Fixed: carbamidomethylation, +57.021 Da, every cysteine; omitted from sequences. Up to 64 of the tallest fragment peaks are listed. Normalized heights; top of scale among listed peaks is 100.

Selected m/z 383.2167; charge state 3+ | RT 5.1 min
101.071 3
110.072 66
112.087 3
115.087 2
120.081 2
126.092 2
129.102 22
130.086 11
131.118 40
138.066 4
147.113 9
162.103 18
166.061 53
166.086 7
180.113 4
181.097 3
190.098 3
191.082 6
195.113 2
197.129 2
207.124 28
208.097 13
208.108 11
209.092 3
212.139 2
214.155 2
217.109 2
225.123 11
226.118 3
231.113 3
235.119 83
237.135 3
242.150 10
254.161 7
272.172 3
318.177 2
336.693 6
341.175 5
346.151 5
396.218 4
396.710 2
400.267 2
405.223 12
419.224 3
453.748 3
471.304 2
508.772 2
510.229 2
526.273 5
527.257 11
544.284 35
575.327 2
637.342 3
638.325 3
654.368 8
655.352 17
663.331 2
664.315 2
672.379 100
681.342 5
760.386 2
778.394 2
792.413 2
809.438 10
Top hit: IQPHPRTGNK (confidence 99%)
Monoisotopic mass: 1146.6258 Da | Bond coverage: 7 of 9 | Source protein: Bifunctional glutamate/proline--tRNA ligase (Eprs1, Q8CGC7) | Observed mass: 1146.628 Da
Peak assignments:
101.071 3 imm. Q
110.072 66 imm. H
112.087 3 imm. R-NH3
115.087 2 ?
120.081 2 ?
126.092 2 ?
129.102 22 y1-H2O
130.086 11 y1-NH3
131.118 40 ?
138.066 4 ?
147.113 9 y1
162.103 18 ?
166.061 53 ?
166.086 7 ?
180.113 4 ?
181.097 3 ?
190.098 3 ?
191.082 6 ?
195.113 2 ?
197.129 2 ?
207.124 28 int. PH-CO
208.097 13 ?
208.108 11 ?
209.092 3 ?
212.139 2 ?
214.155 2 a2
217.109 2 ?
225.123 11 b2-NH3
226.118 3 int. QP
231.113 3 ?
235.119 83 int. PH
237.135 3 ?
242.150 10 b2
254.161 7 int. PR
272.172 3 ?
318.177 2 y3
336.693 6 y6++
341.175 5 ?
346.151 5 ?
396.218 4 y7-H2O++
396.710 2 y7-NH3++
400.267 2 ?
405.223 12 y7++
419.224 3 y4
453.748 3 y8++
471.304 2 ?
508.772 2 y9-H2O++
510.229 2 ?
526.273 5 int. PRTGN
527.257 11 ?
544.284 35 ?
575.327 2 y5
637.342 3 ?
638.325 3 ?
654.368 8 y6-H2O
655.352 17 y6-NH3
663.331 2 ?
664.315 2 ?
672.379 100 y6
681.342 5 ?
760.386 2 ?
778.394 2 ?
792.413 2 y7-NH3
809.438 10 y7

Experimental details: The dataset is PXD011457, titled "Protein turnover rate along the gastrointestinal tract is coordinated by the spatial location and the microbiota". Species: Mus musculus. Recorded for this sample: fraction: SAX fraction pH 11. Protease for the digest: trypsin. The fragmentation method was HCD.